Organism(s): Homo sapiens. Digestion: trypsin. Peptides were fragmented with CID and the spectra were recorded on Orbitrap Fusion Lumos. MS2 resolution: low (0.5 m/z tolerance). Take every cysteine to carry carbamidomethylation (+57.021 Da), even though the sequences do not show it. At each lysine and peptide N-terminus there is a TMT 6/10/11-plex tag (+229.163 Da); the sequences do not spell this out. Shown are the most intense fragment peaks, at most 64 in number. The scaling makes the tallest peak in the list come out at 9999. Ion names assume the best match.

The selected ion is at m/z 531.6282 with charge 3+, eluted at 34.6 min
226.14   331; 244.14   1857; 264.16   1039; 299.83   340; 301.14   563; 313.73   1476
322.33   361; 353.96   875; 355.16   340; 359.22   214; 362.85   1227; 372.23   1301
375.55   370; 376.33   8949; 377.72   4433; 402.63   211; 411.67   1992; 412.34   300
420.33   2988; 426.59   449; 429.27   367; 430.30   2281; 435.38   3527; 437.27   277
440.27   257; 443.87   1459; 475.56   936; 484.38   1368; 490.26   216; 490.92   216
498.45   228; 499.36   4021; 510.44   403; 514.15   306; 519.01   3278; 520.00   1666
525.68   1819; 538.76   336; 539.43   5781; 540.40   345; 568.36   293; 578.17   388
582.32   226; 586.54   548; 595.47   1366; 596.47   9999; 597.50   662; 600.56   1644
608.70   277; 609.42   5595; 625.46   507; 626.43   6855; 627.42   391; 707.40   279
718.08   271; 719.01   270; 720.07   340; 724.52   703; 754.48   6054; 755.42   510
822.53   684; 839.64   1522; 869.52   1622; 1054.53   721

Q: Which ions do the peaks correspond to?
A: y1 (376.33); y2 (539.43); y3 (596.47); y4 (724.52); y4++ (362.85); y5 (839.64); y5++ (420.33); y6++ (484.38); y8++ (582.32); b2 (430.30); b3++ (264.16); b4 (626.43); b4++ (313.73); b5 (754.48); b5++ (377.72); b6 (869.52); b6++ (435.38); b8 (1054.53); b9++ (609.42); y4-NH3 (707.40); b2-H2O (412.34); b8-H2O++ (519.01); b9-H2O++ (600.56); a3 or b7++ (499.36); prec-H2O+++ (525.68); y2 isotope (540.40); y3 isotope (597.50); b4 isotope (627.42); b5 isotope (755.42)

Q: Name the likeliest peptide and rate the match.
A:
1. EAPVQDQGYK [99%]

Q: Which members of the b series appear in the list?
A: b2, b3, b4, b5, b6, b8 and b9.

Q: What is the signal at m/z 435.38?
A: m/z 435.38 is b6++: the first 6 residues (EAPVQD), charge 2+.

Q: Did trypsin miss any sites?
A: None present.

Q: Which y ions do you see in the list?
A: y1, y2, y3, y4, y5, y6 and y8.